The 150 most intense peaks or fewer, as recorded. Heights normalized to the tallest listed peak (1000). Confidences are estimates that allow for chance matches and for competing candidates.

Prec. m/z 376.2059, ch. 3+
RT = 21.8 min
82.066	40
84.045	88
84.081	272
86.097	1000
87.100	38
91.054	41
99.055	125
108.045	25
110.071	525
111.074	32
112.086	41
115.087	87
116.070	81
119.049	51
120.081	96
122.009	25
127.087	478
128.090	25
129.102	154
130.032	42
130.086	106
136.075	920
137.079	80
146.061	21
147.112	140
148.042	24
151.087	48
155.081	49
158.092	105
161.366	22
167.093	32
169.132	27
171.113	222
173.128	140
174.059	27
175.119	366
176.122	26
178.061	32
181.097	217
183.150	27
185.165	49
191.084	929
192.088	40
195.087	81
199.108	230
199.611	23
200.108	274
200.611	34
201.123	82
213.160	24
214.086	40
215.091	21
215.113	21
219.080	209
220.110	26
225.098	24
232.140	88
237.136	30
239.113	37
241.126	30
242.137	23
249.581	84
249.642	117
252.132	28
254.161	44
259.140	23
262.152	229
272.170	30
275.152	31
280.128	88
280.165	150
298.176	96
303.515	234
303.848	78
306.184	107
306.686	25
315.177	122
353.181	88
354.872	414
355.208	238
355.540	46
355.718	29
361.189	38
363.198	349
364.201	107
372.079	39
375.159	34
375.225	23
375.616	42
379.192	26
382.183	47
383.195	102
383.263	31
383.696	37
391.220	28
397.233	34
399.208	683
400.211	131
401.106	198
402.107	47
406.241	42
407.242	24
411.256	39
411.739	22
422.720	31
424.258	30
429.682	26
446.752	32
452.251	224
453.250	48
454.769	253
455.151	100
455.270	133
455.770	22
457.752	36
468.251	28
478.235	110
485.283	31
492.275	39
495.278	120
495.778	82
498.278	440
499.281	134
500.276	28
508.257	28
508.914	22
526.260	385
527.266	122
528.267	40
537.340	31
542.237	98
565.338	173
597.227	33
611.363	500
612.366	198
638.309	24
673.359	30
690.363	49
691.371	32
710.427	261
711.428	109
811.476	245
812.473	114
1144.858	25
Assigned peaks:
| m/z | ion |
|---|---|
| 86.10 | L/I immonium |
| 87.10 | L/I immonium isotope |
| 110.07 | H immonium |
| 111.07 | H immonium isotope |
| 112.09 | R-17 immonium |
| 155.08 | b2-64 |
| 158.09 | y1-17 |
| 171.11 | internal-PT-28 |
| 173.13 | internal-TV-28 |
| 175.12 | y1 |
| 176.12 | y1 isotope |
| 181.10 | internal-PT-18 |
| 185.17 | internal-VL-28 |
| 191.08 | a2 |
| 192.09 | a2 isotope |
| 199.11 | internal-PT |
| 200.11 | y3^2+ |
| 200.61 | y3^2+ isotope |
| 201.12 | internal-TV |
| 213.16 | internal-VL |
| 219.08 | b2 |
| 225.10 | internal-HS |
| 237.14 | internal-VH |
| 241.13 | y4-17^2+ |
| 249.64 | y4^2+ |
| 252.13 | b3-64 |
| 262.15 | y2 |
| 280.17 | internal-PTV-18 |
| 298.18 | internal-PTV |
| 303.52 | y8^3+ |
| 303.85 | y8^3+ isotope |
| 306.18 | y5^2+ |
| 306.69 | y5^2+ isotope |
| 353.18 | b4-64 |
| 354.87 | precursor-64^3+ |
| 355.21 | precursor-64^3+ isotope |
| 355.54 | precursor-64^3+ 2nd isotope |
| 355.72 | y6^2+ |
| 382.18 | y3-17 |
| 397.23 | y7-18^2+ |
| 399.21 | y3 |
| 400.21 | y3 isotope |
| 406.24 | y7^2+ |
| 411.26 | internal-PTVL |
| 452.25 | b5-64 |
| 453.25 | b5-64 isotope |
| 454.77 | y8^2+ |
| 455.27 | y8^2+ isotope |
| 455.77 | y8^2+ 2nd isotope |
| 498.28 | y4 |
| 499.28 | y4 isotope |
| 565.34 | b6-64 |
| 611.36 | y5 |
| 612.37 | y5 isotope |
| 710.43 | y6 |
| 711.43 | y6 isotope |
| 811.48 | y7 |
| 812.47 | y7 isotope |
Sequences that fit:
1. M[Oxidation]APTVLVHSR (99%)
Mods: oxidation on M1
Formula: C48H83N15O14S
Calculated monoisotopic mass: 1125.5965 Da
Cleavages seen: 8 of 9
Species: Homo sapiens
Neutral mass: 1125.596 Da
Order not fixed by the main ion series: M1-A2

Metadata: The sample under study is from Homo sapiens. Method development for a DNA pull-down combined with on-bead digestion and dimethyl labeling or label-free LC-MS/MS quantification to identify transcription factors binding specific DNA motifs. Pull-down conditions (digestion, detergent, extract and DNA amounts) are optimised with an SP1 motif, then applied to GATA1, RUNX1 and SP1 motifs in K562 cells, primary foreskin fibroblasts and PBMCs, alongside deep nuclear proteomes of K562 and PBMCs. Sample details: method: label-free. The digest was prepared with trypsin. Fragmentation type: HCD.